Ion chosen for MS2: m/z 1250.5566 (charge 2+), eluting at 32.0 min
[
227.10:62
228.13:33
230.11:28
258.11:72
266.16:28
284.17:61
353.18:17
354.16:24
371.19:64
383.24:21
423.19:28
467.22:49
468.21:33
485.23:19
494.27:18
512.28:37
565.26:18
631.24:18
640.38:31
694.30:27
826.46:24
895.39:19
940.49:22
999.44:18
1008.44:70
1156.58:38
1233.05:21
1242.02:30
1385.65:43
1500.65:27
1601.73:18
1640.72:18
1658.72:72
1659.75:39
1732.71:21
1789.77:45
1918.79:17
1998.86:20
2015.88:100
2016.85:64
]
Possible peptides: {"QELNPEMGTDNDSENWKEVHK": 0.99}
Formula: C104H158N30O40S
Share of listed intensity explained: 88%
Bond coverage: 16 of 20
Protein's organism: Homo sapiens
Stretches of unproven order: Q1-E2, N11-D12, S13-E14, H20-K21
Ion assignments: 2015.88 (y17+), 258.11 (b2+), 1658.72 (y14+), 1008.44 (y17++), 371.19 (b3+), 227.10 (int(PE)), 284.17 (y2+), 467.22 (b4-H2O+), 1789.77 (y15+), 1385.65 (y11+), 1156.58 (y9+), 512.28 (y4+), 468.21 (b4-NH3+), 228.13 (int(LN)), 640.38 (y5+), 1242.02 (p-NH3++), 266.16 (y2-H2O+), 230.11 (a2+), 1500.65 (y12+), 694.30 (b6-NH3+), 354.16 (b3-NH3+), 826.46 (y6+), 940.49 (y7+), 383.24 (y3+), 1998.86 (y17-NH3+), 895.39 (y15++), 485.23 (b4+), 1601.73 (y13+), 494.27 (y4-H2O+), 999.44 (y17-H2O++), 631.24 (int(PEMGTD)), 1640.72 (y14-H2O+), 565.26 (b5-NH3+), 1918.79 (y16+), 353.18 (b3-H2O+)

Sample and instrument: The sample was obtained from Homo sapiens. Experimental condition: clinical group: rheumatoid arthritis; material: CD14+ monocytes; treatment: tocilizumab; time: 4 months; method: LC-MS/MS Q Exactive. The technique used to fragment the peptides was HCD.